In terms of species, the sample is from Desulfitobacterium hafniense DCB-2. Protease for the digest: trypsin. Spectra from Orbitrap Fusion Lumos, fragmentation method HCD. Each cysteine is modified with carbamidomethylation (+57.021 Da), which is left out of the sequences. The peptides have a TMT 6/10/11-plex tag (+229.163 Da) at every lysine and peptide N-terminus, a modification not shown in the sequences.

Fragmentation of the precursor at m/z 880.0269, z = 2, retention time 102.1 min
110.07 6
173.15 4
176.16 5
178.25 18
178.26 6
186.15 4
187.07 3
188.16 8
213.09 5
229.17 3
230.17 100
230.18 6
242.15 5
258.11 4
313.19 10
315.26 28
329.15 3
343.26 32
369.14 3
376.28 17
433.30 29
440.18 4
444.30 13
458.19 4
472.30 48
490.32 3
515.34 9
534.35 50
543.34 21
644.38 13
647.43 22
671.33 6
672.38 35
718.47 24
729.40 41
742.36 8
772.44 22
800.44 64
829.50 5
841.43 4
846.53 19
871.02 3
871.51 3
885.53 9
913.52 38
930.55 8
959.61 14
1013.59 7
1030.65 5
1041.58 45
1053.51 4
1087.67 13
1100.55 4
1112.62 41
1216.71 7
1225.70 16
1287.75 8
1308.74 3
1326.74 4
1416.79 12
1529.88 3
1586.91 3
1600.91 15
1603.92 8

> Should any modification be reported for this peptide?
No modification to report.

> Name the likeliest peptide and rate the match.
{"IEAEGALQAITGK": "confident"}

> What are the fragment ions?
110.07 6 ?
173.15 4 ?
176.16 5 ?
178.25 18 ?
178.26 6 ?
186.15 4 ?
187.07 3 internal EG
188.16 8 ?
213.09 5 ?
229.17 3 ?
230.17 100 whole tag
230.18 6 ?
242.15 5 internal LQ
258.11 4 internal AEG
313.19 10 internal ALQ
315.26 28 a1
329.15 3 internal AEGA
343.26 32 b1
369.14 3 ?
376.28 17 y1
433.30 29 y2
440.18 4 ?
444.30 13 a2
458.19 4 ?
472.30 48 b2
490.32 3 ?
515.34 9 a3
534.35 50 y3
543.34 21 b3
644.38 13 y11++
647.43 22 y4
671.33 6 ?
672.38 35 b4
718.47 24 y5
729.40 41 b5
742.36 8 ?
772.44 22 a6
800.44 64 b6
829.50 5 y6-NH3
841.43 4 ?
846.53 19 y6
871.02 3 parent-H2O++
871.51 3 parent-NH3++
885.53 9 a7
913.52 38 b7
930.55 8 ?
959.61 14 y7
1013.59 7 a8
1030.65 5 y8
1041.58 45 b8
1053.51 4 ?
1087.67 13 y9
1100.55 4 ?
1112.62 41 b9
1216.71 7 y10
1225.70 16 b10
1287.75 8 y11
1308.74 3 b11-H2O
1326.74 4 b11
1416.79 12 y12
1529.88 3 ?
1586.91 3 ?
1600.91 15 ?
1603.92 8 ?

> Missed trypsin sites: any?
No missed cleavages.

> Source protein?
Tetratricopeptide repeat protein (Dhaf_3013, B8FYW3), residues 327 to 339.

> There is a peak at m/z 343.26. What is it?
The peak at m/z 343.26 is assigned to b1, which represents the first residue (I), charge 1+.

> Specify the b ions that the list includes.
b1, b2, b3, b4, b5, b6, b7, b8, b9, b10 and b11.